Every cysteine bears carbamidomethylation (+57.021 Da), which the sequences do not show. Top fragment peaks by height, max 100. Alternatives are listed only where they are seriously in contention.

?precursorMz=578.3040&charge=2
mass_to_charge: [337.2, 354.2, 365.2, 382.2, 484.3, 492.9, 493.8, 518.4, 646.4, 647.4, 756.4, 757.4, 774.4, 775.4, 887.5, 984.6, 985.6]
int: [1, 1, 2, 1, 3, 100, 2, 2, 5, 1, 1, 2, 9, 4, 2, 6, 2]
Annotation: b4-NH3 = 365.2, y8 2+ = 492.9, y4 = 518.4, y5 = 646.4, y5 M+1 = 647.4, y6-H2O = 756.4, y6 = 774.4, y6 M+1 = 775.4, y8 = 984.6, y8 M+1 = 985.6
Match: GNPIQQELEK
Chance of being right: 0.99
Theoretical neutral mass: 1154.5932 Da
Precursor mass error: +0.3 ppm
Explained intensity: 92%
Backbone bonds with an ion: 4 of 9
Measured neutral mass: 1154.593 Da
Stretches of unproven order: G1-N2, P3-I4, E7-K10

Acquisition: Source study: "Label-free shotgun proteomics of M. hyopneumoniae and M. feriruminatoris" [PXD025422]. The study's record names Mesomycoplasma hyopneumoniae 232 and Mycoplasma feriruminatoris. Whole-proteome label-free shotgun comparison of a slow-growing mycoplasma (M. hyopneumoniae) and a fast-growing one (M. feriruminatoris) to study proteome features linked to growth rate. Cells of each species were grown in their own medium, lysed with urea or SDS buffer, with two biological replicates per condition and species. Conditions of this sample: strain: 232; material: cells; medium: Hayflick medium without glucose with 0.5% sodium pyruvate; time: 48 h growth. The proteins were cleaved with trypsin. The fragmentation method was CID, and the measurements were made on LTQ Orbitrap Velos. Low-resolution MS/MS; allow 0.5 m/z on fragment masses.